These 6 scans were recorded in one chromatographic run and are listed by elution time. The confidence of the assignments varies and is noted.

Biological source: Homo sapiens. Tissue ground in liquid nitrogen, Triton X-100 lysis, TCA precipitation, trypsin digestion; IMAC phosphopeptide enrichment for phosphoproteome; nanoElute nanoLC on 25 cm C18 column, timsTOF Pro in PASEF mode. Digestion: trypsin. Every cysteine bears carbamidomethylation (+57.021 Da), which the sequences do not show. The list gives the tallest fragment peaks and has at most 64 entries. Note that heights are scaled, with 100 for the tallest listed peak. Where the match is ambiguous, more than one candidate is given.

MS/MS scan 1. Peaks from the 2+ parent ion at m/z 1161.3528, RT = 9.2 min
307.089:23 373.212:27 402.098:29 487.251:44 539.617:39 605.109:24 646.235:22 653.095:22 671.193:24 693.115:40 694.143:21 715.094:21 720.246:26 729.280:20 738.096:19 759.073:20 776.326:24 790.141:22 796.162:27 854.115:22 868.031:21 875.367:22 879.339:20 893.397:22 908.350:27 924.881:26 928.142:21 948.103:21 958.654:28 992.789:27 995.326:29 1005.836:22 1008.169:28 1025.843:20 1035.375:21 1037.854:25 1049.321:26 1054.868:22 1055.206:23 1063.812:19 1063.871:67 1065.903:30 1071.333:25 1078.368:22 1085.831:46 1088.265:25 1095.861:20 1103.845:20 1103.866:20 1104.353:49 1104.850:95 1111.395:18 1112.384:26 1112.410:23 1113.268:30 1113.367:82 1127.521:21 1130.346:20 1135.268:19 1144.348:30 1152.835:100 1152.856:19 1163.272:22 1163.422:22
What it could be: no peptide assigned

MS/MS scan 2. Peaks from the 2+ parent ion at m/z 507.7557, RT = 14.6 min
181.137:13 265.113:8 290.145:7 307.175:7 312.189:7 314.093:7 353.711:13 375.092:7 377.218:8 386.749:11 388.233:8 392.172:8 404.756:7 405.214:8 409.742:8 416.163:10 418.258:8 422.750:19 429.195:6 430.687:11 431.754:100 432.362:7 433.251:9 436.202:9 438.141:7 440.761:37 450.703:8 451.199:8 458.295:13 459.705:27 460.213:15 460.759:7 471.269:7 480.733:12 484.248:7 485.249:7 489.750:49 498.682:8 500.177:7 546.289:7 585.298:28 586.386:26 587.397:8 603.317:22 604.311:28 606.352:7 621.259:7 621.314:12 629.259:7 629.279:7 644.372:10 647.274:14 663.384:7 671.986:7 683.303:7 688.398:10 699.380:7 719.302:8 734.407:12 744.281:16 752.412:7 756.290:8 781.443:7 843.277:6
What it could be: no confident match

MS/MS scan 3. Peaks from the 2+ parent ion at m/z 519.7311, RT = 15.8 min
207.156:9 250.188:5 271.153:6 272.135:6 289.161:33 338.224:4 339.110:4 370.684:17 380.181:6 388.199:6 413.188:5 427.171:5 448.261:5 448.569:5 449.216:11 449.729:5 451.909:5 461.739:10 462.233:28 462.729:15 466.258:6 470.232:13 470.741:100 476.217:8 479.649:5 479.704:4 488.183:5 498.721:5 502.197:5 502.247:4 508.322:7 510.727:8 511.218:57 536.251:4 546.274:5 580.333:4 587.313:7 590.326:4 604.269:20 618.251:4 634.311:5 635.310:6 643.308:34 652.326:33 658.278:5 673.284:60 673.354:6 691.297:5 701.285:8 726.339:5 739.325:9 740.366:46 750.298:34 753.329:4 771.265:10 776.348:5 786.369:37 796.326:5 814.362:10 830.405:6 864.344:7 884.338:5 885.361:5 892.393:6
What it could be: unknown

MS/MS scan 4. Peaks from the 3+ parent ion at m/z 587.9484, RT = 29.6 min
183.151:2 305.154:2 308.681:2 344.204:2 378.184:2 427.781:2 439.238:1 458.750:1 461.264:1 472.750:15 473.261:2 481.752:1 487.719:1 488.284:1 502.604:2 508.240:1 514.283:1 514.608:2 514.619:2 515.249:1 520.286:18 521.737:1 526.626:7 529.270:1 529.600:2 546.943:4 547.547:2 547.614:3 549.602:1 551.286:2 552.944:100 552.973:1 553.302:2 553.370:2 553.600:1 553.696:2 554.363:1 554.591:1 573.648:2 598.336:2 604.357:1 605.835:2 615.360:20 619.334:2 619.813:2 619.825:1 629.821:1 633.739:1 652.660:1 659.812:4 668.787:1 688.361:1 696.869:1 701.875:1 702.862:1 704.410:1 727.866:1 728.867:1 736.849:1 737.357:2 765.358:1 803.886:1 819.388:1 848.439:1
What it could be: no peptide assigned

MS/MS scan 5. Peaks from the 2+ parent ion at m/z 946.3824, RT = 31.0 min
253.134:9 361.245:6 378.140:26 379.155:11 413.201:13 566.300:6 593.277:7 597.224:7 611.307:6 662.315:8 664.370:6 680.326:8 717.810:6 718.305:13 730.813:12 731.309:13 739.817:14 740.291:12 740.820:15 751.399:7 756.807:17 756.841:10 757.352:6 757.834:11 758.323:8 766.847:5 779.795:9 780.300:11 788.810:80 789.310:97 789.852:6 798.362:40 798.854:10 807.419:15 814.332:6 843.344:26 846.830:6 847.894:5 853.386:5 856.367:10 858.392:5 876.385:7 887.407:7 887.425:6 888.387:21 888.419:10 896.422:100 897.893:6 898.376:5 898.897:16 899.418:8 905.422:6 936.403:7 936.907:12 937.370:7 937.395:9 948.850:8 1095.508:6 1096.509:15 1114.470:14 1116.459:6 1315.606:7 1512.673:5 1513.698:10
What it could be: unassigned

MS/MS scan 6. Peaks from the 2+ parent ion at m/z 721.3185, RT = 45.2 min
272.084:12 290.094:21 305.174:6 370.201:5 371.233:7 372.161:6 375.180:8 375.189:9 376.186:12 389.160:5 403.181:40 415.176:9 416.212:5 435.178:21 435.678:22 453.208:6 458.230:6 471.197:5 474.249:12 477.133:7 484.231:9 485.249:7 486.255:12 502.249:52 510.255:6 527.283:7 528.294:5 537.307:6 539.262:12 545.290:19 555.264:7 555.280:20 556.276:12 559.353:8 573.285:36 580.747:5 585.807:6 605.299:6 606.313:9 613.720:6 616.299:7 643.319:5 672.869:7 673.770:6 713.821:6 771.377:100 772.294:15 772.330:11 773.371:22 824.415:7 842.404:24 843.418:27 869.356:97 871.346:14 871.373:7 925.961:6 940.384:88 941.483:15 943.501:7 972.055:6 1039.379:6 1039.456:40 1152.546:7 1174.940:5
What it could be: no confident match